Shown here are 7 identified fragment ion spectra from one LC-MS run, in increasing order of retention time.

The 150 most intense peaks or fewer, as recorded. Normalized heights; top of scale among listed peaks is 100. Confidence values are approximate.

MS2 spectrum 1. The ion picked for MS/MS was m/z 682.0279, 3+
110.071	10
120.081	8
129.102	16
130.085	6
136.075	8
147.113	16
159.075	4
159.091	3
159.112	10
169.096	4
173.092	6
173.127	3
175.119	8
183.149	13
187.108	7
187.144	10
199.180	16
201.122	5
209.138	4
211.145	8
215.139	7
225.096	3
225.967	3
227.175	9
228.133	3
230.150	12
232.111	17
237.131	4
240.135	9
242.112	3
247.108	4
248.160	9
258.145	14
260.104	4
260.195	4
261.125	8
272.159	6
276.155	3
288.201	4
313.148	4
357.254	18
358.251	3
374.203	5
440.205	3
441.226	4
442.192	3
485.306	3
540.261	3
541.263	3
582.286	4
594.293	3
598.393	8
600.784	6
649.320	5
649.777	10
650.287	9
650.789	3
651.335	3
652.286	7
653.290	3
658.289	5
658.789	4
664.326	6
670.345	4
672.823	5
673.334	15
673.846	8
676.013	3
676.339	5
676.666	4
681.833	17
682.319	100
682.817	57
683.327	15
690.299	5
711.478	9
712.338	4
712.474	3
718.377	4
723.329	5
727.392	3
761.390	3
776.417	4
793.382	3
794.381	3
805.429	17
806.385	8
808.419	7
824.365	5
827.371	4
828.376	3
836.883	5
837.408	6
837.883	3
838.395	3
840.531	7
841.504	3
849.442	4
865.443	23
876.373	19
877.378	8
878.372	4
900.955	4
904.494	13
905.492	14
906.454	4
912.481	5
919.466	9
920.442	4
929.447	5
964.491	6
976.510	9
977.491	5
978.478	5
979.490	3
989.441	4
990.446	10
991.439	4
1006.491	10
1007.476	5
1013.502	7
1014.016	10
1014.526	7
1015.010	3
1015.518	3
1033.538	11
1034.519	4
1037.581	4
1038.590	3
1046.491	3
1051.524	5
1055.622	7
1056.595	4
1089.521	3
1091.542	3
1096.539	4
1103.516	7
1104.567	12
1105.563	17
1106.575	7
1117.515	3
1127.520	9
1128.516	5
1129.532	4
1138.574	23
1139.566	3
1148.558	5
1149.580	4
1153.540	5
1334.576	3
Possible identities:
#1 KVEGM[Oxidation]EADLGGTEILQPLK (almost certain, 99%)
Peak labels: 876.373 [b8]; 357.254 [y3]; 129.102 [y1-H2O]; 147.113 [y1]; 711.478 [y6]; 877.378 [b8 isotope]; 211.145 [b2-NH3]; 598.393 [y5]; 840.531 [y7]; 1055.622 [y10]; 1103.516 [b11]; 130.085 [y1-NH3]; 676.339 [precursor-NH3(3+)]; 658.289 [b13-H2O(2+)]; 1037.581 [y10-H2O]; 989.441 [b9]; 658.789 [b13-H2O(2+) isotope]; 260.195 [y2]; 676.013 [precursor-H2O(3+)]; 485.306 [y4]; 1046.491 [b10]; 1038.590 [y10-H2O isotope]

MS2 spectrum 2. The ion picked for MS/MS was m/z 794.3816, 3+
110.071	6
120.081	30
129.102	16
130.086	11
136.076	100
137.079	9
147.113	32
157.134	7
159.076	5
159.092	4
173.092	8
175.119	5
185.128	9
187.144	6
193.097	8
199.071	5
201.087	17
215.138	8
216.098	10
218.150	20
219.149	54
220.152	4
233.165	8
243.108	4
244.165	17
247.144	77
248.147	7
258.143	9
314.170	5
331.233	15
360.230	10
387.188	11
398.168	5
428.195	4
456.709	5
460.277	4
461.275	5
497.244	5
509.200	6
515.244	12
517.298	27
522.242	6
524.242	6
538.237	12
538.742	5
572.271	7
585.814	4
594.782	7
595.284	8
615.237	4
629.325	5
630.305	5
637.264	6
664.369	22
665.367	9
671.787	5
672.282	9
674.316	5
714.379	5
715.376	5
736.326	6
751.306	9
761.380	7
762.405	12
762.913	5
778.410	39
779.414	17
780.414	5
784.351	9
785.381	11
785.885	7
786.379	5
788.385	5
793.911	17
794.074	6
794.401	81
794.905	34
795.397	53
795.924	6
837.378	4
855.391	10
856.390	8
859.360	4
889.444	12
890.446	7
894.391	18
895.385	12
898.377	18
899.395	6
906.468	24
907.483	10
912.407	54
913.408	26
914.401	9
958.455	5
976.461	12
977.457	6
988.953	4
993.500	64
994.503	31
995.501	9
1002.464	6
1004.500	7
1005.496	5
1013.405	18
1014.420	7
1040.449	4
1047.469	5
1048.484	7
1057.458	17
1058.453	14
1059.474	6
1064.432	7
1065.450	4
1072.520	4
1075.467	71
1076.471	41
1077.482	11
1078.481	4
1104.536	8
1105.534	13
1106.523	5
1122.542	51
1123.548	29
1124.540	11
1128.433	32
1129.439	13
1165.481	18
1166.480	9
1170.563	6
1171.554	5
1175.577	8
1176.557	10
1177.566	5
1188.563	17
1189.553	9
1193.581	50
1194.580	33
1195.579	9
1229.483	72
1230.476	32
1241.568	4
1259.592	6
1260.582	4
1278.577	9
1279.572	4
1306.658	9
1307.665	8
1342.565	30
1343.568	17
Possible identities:
#1 TGVEQGPDAGYLAESQNFGELAK (almost certain, 99%)
Peak labels: 136.076 [imm Y]; 1075.467 [b11]; 993.500 [y9]; 912.407 [b10]; 1122.542 [y10]; 1193.581 [y11]; 1076.471 [b11 isotope]; 778.410 [y7]; 1194.580 [y11 isotope]; 147.113 [y1]; 994.503 [y9 isotope]; 120.081 [imm F]; 1123.548 [y10 isotope]; 517.298 [y5]; 913.408 [b10 isotope]; 906.468 [y8]; 664.369 [y6]; 218.150 [y2]; 894.391 [b10-H2O]; 779.414 [y7 isotope]; 201.087 [internal-AE]; 1057.458 [b11-H2O]; 1188.563 [b12]; 129.102 [y1-H2O]; 331.233 [y3]; 1058.453 [b11-H2O isotope]; 889.444 [y8-NH3]; 515.244 [b5]; 387.188 [b4]; 130.086 [y1-NH3]; 1077.482 [b11 2nd isotope]; 1176.557 [y11-NH3]; 216.098 [internal-SQ]; 855.391 [b9]; 137.079 [imm Y isotope]; 185.128 [internal-LA]; 1306.658 [y12]; 665.367 [y6 isotope]; 995.501 [y9 2nd isotope]; 258.143 [b3]; 784.351 [b8]; 1195.579 [y11 2nd isotope]; 856.390 [b9 isotope]; 1307.665 [y12 isotope]; 1104.536 [y10-H2O]; 173.092 [internal-AE-CO]; 1175.577 [y11-H2O]; 890.446 [y8-NH3 isotope]; 572.271 [b6]; 761.380 [y7-NH3]; 157.134 [internal-LA-CO]; 1259.592 [b13]; 1047.469 [a11]; 159.076 [b2]; 314.170 [internal-LAE]; 788.385 [precursor-H2O(3+)]; 398.168 [internal-QGPD]; 780.414 [y7 2nd isotope]; 1177.566 [y11-NH3 isotope]; 460.277 [y4]; 1078.481 [b11 3rd isotope]; 1241.568 [b13-H2O]; 837.378 [b9-H2O]; 243.108 [internal-QN]
Probable co-eluting peptide: VFITDDFNDM[Oxidation]MPK/2 at m/z 794.85, with 244.165 [y2]; 247.144 [b2]; 360.230 [b3]; 461.275 [b4]; 522.242 [y4]; 637.264 [y5]; 898.377 [y7]; 1013.405 [y8]; 1128.433 [y9]; 1229.483 [y10]; 1342.565 [y11]

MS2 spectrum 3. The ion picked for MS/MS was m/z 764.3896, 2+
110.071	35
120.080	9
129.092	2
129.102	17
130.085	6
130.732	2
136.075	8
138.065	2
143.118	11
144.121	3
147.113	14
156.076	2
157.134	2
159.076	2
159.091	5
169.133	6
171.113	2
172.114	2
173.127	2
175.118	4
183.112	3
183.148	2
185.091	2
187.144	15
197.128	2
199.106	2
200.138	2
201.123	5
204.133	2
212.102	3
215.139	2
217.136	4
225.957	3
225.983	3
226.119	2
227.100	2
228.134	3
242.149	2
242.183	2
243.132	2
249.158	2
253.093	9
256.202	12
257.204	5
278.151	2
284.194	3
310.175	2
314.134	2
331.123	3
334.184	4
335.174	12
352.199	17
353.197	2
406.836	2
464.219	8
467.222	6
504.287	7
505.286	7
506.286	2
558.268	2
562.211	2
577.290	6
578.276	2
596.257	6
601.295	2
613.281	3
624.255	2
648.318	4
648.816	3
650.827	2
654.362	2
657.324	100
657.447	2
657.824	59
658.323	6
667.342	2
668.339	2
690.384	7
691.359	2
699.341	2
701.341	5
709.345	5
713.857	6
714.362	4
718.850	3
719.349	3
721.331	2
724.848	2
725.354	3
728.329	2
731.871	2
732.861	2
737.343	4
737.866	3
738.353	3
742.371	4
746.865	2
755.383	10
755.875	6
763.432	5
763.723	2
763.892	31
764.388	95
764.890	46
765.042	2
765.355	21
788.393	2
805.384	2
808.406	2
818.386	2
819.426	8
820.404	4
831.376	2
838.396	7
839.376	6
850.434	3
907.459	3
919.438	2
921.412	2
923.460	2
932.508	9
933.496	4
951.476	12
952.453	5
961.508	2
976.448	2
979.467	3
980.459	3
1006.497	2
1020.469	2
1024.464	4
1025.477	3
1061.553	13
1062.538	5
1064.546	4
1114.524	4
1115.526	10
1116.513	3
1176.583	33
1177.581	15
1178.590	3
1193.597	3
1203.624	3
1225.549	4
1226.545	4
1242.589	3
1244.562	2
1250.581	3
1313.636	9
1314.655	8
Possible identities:
#1 TLHDELEIIEGMK (almost certain, 99%)
Peak labels: 657.324 [y11(2+)]; 764.388 [precursor(2+)]; 657.824 [y11(2+) isotope]; 764.890 [precursor(2+) isotope]; 110.071 [imm H]; 1176.583 [y10]; 129.102 [y1-H2O]; 352.199 [b3]; 187.144 [a2]; 1177.581 [y10 isotope]; 147.113 [y1]; 1061.553 [y9]; 951.476 [b8]; 335.174 [y3]; 755.383 [precursor-H2O(2+)]; 1313.636 [y11]; 253.093 [internal-HD]; 932.508 [y8]; 464.219 [y4]; 819.426 [y7]; 690.384 [y6]; 838.396 [b7]; 755.875 [precursor-NH3(2+)]; 467.222 [b4]; 658.323 [y11(2+) 2nd isotope]; 577.290 [y5]; 130.085 [y1-NH3]; 596.257 [b5]; 713.857 [y12(2+)]; 709.345 [b6]; 1064.546 [b9]; 714.362 [y12(2+) isotope]; 334.184 [b3-H2O]; 648.318 [y11-H2O(2+)]; 648.816 [y11-H2O(2+) isotope]; 1178.590 [y10 2nd isotope]; 1193.597 [b10]; 197.128 [b2-H2O]; 278.151 [y2]; 215.139 [b2]; 243.132 [internal-EL]

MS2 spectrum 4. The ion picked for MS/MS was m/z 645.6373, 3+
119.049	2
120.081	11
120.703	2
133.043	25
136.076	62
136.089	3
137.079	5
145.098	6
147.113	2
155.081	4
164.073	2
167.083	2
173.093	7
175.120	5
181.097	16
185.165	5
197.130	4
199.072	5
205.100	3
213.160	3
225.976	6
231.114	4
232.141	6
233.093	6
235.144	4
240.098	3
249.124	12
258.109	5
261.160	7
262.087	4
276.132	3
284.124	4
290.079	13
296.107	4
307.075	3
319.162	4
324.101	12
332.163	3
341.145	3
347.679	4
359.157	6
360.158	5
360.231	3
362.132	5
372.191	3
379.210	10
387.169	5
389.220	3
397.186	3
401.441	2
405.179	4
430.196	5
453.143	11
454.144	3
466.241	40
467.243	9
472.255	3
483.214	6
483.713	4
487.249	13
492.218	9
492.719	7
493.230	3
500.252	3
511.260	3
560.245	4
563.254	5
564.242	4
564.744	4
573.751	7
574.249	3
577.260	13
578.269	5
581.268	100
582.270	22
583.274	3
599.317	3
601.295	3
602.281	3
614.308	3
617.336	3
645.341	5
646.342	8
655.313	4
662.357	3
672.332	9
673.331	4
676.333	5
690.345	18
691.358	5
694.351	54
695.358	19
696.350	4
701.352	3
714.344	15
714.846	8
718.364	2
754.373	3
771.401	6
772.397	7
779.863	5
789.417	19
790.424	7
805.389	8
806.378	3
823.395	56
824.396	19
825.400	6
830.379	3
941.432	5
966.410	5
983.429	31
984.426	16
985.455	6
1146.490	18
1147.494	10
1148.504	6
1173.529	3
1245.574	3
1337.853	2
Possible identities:
#1 ATEQFLVYC[Carbamidomethyl]EIDSFGR (almost certain, 99%)
Peak labels: 581.268 [y5]; 136.076 [imm Y]; 823.395 [y7]; 694.351 [y6]; 466.241 [y4]; 983.429 [y8]; 133.043 [imm C(cam)]; 582.270 [y5 isotope]; 824.396 [y7 isotope]; 789.417 [b7]; 695.358 [y6 isotope]; 1146.490 [y9]; 690.345 [b6]; 984.426 [y8 isotope]; 290.079 [internal-C[Carbamidomethyl]E]; 577.260 [b5]; 324.101 [internal-YC[Carbamidomethyl]]; 120.081 [imm F]; 453.143 [internal-YC[Carbamidomethyl]E]; 1147.494 [y9 isotope]; 379.210 [y3]; 467.243 [y4 isotope]; 492.218 [y8(2+)]; 672.332 [b6-H2O]; 805.389 [y7-H2O]; 492.719 [y8(2+) isotope]; 772.397 [b7-NH3]; 790.424 [b7 isotope]; 261.160 [internal-FL]; 173.093 [b2]; 573.751 [y9(2+)]; 1148.504 [y9 2nd isotope]; 232.141 [y2]; 483.214 [y8-H2O(2+)]; 825.400 [y7 2nd isotope]; 359.157 [internal-TEQ]; 145.098 [a2]; 771.401 [b7-H2O]; 258.109 [internal-EQ]; 175.120 [y1]; 137.079 [imm Y isotope]; 966.410 [y8-NH3]; 563.254 [y5-H2O]; 676.333 [y6-H2O]; 387.169 [internal-EQF-H2O]; 430.196 [b4]; 185.165 [internal-LV-CO]; 405.179 [internal-EQF]; 262.087 [internal-C[Carbamidomethyl]E-CO]; 483.713 [y8-H2O(2+) isotope]; 155.081 [b2-H2O]; 347.679 [y6(2+)]; 560.245 [b5-NH3]; 564.744 [y9-H2O(2+)]; 284.124 [b3-H2O]; 673.331 [b6-H2O isotope]; 564.242 [y5-NH3]; 296.107 [internal-YC[Carbamidomethyl]-CO]; 240.098 [internal-EQ-H2O]; 360.231 [internal-FLV]; 276.132 [internal-QF]; 454.144 [internal-YC[Carbamidomethyl]E isotope]; 583.274 [y5 2nd isotope]; 341.145 [internal-TEQ-H2O]; 389.220 [internal-QFL]; 574.249 [y9(2+) isotope]; 806.378 [y7-NH3]; 213.160 [internal-LV]; 1245.574 [y10]

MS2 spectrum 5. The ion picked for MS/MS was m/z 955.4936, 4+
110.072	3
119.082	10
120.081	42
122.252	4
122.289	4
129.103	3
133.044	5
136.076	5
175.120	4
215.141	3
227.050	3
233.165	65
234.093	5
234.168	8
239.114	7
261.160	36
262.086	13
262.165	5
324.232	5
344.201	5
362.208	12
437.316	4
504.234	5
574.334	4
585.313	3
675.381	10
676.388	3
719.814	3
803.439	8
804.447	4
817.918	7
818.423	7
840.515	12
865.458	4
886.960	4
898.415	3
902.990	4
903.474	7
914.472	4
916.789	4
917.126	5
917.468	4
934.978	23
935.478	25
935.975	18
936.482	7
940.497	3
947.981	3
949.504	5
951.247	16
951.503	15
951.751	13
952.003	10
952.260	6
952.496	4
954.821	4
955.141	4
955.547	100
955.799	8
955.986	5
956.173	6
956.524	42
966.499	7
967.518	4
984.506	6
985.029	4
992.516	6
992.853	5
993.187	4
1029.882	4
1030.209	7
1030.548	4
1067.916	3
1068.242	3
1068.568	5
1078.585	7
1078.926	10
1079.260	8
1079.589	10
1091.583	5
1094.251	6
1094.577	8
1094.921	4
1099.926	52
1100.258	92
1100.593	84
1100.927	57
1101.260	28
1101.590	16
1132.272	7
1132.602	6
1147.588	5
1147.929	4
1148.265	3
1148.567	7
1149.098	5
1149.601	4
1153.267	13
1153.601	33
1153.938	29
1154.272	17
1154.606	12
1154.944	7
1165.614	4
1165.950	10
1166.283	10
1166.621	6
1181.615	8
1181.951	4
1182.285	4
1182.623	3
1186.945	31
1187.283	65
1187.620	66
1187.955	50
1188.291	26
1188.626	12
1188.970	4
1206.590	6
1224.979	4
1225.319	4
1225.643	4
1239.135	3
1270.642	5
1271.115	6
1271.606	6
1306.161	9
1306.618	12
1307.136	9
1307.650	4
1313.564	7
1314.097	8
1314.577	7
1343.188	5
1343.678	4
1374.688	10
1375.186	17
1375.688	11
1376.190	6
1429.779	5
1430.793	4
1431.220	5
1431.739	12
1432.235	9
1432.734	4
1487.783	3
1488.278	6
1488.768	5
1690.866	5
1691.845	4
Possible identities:
#1 FLTC[Carbamidomethyl]PLLILHAEDDNVVPHHM[Oxidation]GLTLYQTSLQAR (almost certain, 99%)
Peak labels: 1100.258 [y29(3+) isotope]; 1100.593 [y29(3+) 2nd isotope]; 1187.620 [y31(3+) 2nd isotope]; 233.165 [a2]; 1187.283 [y31(3+) isotope]; 1100.927 [y29(3+) 3rd isotope]; 1099.926 [y29(3+)]; 1187.955 [y31(3+) 3rd isotope]; 120.081 [imm F]; 261.160 [b2]; 1153.601 [y30(3+) isotope]; 1186.945 [y31(3+)]; 1153.938 [y30(3+) 2nd isotope]; 935.478 [y16(2+) isotope]; 934.978 [y16(2+)]; 935.975 [y16(2+) 2nd isotope]; 1154.272 [y30(3+) 3rd isotope]; 1375.186 [y24(2+) isotope]; 951.247 [precursor-NH3(4+)]; 951.503 [precursor-NH3(4+) isotope]; 1153.267 [y30(3+)]; 262.086 [internal-TC[Carbamidomethyl]]; 951.751 [precursor-NH3(4+) 2nd isotope]; 362.208 [b3]; 1375.688 [y24(2+) 2nd isotope]; 675.381 [y6]; 952.003 [precursor-NH3(4+) 3rd isotope]; 1374.688 [y24(2+)]; 1306.161 [y23(2+)]; 803.439 [y7]; 234.168 [a2 isotope]; 1148.567 [y20(2+)]; 1030.209 [y27(3+) isotope]; 817.918 [y14(2+)]; 936.482 [y16(2+) 3rd isotope]; 966.499 [y8]; 818.423 [y14(2+) isotope]; 984.506 [y17(2+)]; 1376.190 [y24(2+) 3rd isotope]; 1488.278 [y26(2+) isotope]; 917.126 [y24(3+) isotope]; 1270.642 [y22(2+)]; 262.165 [b2 isotope]; 136.076 [imm Y]; 504.234 [b4-H2O]; 324.232 [internal-PLL]; 1431.220 [y25(2+)]; 133.044 [imm C(cam)]; 344.201 [b3-H2O]; 234.093 [internal-TC[Carbamidomethyl]-CO]; 1488.768 [y26(2+) 2nd isotope]; 1030.548 [y27(3+) 2nd isotope]; 437.316 [internal-PLLI]; 917.468 [y24(3+) 2nd isotope]; 804.447 [y7 isotope]; 916.789 [y24(3+)]; 1029.882 [y27(3+)]; 574.334 [y5]; 175.120 [y1]; 110.072 [imm H]; 676.388 [y6 isotope]; 215.141 [internal-LT]; 1487.783 [y26(2+)]

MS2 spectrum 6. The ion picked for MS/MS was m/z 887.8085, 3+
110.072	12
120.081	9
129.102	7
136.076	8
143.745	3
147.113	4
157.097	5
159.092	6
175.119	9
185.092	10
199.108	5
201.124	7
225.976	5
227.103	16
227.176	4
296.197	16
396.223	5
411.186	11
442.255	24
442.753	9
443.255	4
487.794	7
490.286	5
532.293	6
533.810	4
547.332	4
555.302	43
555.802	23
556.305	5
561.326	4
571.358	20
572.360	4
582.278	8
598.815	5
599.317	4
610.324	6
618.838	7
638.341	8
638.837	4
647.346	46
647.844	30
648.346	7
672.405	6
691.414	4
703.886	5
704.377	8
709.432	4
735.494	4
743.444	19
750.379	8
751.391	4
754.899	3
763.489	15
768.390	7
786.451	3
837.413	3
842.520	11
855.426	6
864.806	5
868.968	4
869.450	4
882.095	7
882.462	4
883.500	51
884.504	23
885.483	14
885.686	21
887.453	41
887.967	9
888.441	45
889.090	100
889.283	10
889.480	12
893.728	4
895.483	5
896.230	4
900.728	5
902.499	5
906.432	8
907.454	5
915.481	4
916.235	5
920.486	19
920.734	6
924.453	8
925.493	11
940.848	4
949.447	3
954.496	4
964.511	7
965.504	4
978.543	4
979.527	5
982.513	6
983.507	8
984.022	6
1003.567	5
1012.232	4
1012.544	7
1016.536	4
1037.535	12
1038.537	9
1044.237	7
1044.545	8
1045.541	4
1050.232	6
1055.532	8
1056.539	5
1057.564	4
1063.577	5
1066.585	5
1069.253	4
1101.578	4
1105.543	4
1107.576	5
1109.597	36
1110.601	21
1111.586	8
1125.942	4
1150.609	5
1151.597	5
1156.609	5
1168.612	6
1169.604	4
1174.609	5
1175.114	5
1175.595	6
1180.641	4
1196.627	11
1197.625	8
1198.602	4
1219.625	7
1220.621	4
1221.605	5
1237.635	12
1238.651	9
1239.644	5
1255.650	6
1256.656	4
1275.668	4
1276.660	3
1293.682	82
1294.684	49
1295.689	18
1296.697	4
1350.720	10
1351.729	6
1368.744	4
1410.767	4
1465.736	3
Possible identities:
#1 LSIPGLQGESVSSLPSPEPSQPSLVR (almost certain, 99%)
Peak labels: 1293.682 [y12]; 883.500 [y8]; 1294.684 [y12 isotope]; 647.346 [y12(2+)]; 555.302 [y10(2+)]; 1109.597 [y10]; 647.844 [y12(2+) isotope]; 442.255 [y8(2+)]; 884.504 [y8 isotope]; 555.802 [y10(2+) isotope]; 1110.601 [y10 isotope]; 571.358 [y5]; 1295.689 [y12 2nd isotope]; 227.103 [internal-PE]; 296.197 [b3-H2O]; 1237.635 [b13-H2O]; 411.186 [internal-PSPE]; 1196.627 [y11]; 185.092 [internal-PS]; 1350.720 [b14-H2O]; 175.119 [y1]; 442.753 [y8(2+) isotope]; 1197.625 [y11 isotope]; 638.341 [y12-H2O(2+)]; 1012.544 [y9]; 648.346 [y12(2+) 2nd isotope]; 964.511 [b10-H2O]; 201.124 [b2]; 982.513 [b10]; 610.324 [internal-PSQPSL]; 1351.729 [b14-H2O isotope]; 1168.612 [b12]; 1255.650 [b13]; 556.305 [y10(2+) 2nd isotope]; 598.815 [y11(2+)]; 157.097 [internal-PS-CO]; 703.886 [y13(2+)]; 1063.577 [b11-H2O]; 199.108 [internal-PE-CO]; 1175.114 [y23(2+) isotope]; 1174.609 [y23(2+)]; 1151.597 [b12-NH3]; 1150.609 [b12-H2O]; 396.223 [internal-PGLQ]; 895.483 [b9]; 1275.668 [y12-H2O]; 1368.744 [b14]; 572.360 [y5 isotope]; 709.432 [b7]; 638.837 [y12-H2O(2+) isotope]; 443.255 [y8(2+) 2nd isotope]; 599.317 [y11(2+) isotope]; 1296.697 [y12 3rd isotope]; 1256.656 [b13 isotope]; 691.414 [b7-H2O]; 786.451 [y7]; 1276.660 [y12-H2O isotope]

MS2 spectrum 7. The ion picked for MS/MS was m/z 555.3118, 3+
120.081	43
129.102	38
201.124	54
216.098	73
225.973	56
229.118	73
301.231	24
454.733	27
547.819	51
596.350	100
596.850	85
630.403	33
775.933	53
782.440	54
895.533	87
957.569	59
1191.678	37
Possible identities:
#1 IDLMPHDVITQLLR (highly likely, 90%)
Peak labels: 596.350 [y10(2+)]; 596.850 [y10(2+) isotope]; 229.118 [b2]; 957.569 [y8]; 201.124 [a2]; 775.933 [y13(2+)]; 547.819 [y9(2+)]; 1191.678 [y10]; 630.403 [y5]

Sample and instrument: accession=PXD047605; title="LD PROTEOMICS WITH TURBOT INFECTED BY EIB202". Species: Scophthalmus maximus. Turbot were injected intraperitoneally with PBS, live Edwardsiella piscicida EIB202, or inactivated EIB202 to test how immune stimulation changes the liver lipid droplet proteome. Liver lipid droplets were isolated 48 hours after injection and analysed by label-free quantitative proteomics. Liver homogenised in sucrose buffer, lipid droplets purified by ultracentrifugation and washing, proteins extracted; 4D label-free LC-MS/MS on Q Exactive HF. The sample: material: liver lipid droplets; time: 48 hours post-injection; treatment: PBS injection (control). The digesting enzyme was trypsin. Recorded with HCD fragmentation (instrument: Q Exactive HF).